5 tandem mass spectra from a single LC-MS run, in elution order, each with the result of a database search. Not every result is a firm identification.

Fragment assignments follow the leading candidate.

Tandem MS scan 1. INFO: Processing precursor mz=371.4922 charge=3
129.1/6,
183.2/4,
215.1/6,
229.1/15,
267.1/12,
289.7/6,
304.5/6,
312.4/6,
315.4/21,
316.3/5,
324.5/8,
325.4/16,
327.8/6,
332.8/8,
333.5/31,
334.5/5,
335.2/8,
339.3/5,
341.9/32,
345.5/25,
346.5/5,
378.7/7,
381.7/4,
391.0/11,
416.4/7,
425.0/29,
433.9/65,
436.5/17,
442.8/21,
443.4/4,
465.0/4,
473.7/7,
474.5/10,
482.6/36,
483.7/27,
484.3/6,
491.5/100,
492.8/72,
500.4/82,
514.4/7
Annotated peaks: 442.8 y7^2, 500.4 y8^2 +D, 229.1 b2 +LD, 391.0 b6^2, 129.1 y1-H2O, 333.5 b5^2 or y3
Peptide matches:
  LDELRDEGK + a calcium ion in place of two protons (+37.947 Da) (site open) - 0.90

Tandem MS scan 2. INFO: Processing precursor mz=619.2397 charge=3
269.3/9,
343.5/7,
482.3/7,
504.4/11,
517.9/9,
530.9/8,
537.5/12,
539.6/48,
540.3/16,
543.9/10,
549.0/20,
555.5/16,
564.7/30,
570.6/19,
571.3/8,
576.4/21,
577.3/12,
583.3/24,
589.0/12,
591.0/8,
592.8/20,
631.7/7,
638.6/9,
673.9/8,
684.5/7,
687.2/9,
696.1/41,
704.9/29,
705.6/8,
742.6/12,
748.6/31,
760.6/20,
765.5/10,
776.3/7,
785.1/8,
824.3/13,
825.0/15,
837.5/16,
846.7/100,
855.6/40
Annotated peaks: none
Peptide matches: none found

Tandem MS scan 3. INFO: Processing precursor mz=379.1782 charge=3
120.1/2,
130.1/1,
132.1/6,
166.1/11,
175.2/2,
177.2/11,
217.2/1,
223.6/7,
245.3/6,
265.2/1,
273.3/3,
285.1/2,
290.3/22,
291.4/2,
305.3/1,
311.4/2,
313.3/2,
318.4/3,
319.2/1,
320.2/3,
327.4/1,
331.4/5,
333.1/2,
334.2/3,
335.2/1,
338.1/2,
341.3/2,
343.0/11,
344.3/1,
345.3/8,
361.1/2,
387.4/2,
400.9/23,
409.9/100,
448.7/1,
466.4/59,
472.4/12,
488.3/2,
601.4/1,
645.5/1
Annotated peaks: 331.4 y2 +RR, 166.1 y2^2, 223.6 y3^2 +D, 345.3 y5^2 +NE, 409.9 y6^2 +E, 466.4 y7^2 +L, 318.4 b2 +(+57.02)-FL, 400.9 y6-H2O^2, 472.4 b7-H2O^2, 177.2 a1, 290.3 a2
Peptide matches:
  (+57.02)-FLENEDRR - 0.90

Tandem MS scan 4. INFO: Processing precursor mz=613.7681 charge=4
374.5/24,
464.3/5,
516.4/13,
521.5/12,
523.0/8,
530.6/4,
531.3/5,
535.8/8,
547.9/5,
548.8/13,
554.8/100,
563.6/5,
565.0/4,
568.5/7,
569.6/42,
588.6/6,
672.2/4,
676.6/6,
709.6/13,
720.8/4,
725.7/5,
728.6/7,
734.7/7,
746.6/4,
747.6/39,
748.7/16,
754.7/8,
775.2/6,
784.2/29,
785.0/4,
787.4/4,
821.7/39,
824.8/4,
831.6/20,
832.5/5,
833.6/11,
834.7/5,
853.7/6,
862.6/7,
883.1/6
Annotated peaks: 521.5 y4, 747.6 y6 +PE, 374.5 y6^2, 862.6 y7 +D, 784.2 y13^2, 523.0 y13^3, 833.6 y14^2 +V, 883.1 y15^2 +V, 853.7 b15^2, 748.7 y6 isotope
Peptide matches:
  TPEVTC(+57.02)VVVDVSHEDPEVQFK, carrying a potassium ion in place of a proton (+37.956 Da) at an undetermined site - 0.40

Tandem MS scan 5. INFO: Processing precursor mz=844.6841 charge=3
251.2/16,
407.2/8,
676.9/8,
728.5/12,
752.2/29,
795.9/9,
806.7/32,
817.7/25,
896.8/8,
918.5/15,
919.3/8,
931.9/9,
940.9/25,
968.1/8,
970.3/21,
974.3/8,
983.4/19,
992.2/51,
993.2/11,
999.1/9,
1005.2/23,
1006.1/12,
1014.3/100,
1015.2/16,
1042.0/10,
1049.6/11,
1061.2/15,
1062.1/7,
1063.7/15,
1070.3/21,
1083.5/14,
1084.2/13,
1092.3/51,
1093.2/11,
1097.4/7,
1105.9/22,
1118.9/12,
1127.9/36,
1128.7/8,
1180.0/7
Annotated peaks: 1049.6 y10, 896.8 y17^2, 940.9 y18^2 +S, 1014.3 y19^2 +F, 1063.7 y20^2 +V, 1092.3 y21^2 +G, 1127.9 y22^2 +A, 407.2 b4, 1005.2 y19-H2O^2, 251.2 a2
Peptide matches:
  DYAGVFSDAGLTFTSSSGQQTAQR plus a calcium ion in place of two protons (+37.947 Da), site not determined - 0.40

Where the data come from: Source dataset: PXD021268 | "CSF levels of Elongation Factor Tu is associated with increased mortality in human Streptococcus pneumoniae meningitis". Sampled organism(s): Homo sapiens. The sample: material: cerebrospinal fluid; clinical group: pneumococcal meningitis; time: hospital admission, before antibiotics. Enzymatic digestion was performed using trypsin. Instrument and fragmentation method: LTQ Orbitrap, CID. Low-resolution MS/MS; allow 0.5 m/z on fragment masses.